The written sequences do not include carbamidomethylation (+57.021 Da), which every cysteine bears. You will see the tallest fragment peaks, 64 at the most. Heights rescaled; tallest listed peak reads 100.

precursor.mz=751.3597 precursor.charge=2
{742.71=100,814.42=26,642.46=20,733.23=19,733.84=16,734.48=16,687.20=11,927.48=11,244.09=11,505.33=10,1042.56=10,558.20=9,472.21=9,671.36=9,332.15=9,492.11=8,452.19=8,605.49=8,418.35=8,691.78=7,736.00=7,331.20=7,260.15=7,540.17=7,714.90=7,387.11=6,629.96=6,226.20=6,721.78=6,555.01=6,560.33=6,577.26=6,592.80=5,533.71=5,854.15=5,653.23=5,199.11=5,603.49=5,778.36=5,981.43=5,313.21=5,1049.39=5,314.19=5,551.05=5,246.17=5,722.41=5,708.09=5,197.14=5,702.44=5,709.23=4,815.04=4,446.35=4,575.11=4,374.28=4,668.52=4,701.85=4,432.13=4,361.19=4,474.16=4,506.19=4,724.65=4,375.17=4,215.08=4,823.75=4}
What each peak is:
260.15 → y2
418.35 → y4
505.33 → y5
642.46 → y6
814.42 → y8
927.48 → y9
1042.56 → y10
687.20 → y13++
244.09 → b2
575.11 → b5
226.20 → b2-H2O
558.20 → b5-NH3
671.36 → b6-NH3
432.13 → a4
742.71 → prec-H2O++
506.19 → y5 isotope
Peptide call: QDSEDLATHSSALK
Est. probability: 99%
Molecular formula: C61H100N18O26
Calculated mass: 1500.7056 Da
Mass error: -0.5 ppm
Bond coverage: 9 of 13
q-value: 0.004
Source protein: E3 ubiquitin-protein ligase BRE1A (Rnf20, Q5DTM8)
Protein's organism: Mus musculus
Precursor neutral mass: 1500.705 Da
Order not shown by the fragments: S3-E4, A7-T8, S11-A12, L13-K14

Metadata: Sampled organism(s): Mus musculus. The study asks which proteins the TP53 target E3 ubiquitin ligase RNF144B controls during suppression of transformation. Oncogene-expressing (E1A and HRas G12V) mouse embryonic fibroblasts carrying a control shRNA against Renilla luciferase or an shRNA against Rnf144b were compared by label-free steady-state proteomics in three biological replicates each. Sample details: material: oncogene-expressing (E1A, HRas G12V) mouse embryonic fibroblasts; genotype: Rnf144b knockdown (shRNA); medium: DMEM with 10% FBS. Protease: trypsin. Spectra were recorded on Orbitrap Eclipse using HCD fragmentation. Fragment m/z values are accurate only to about 0.5.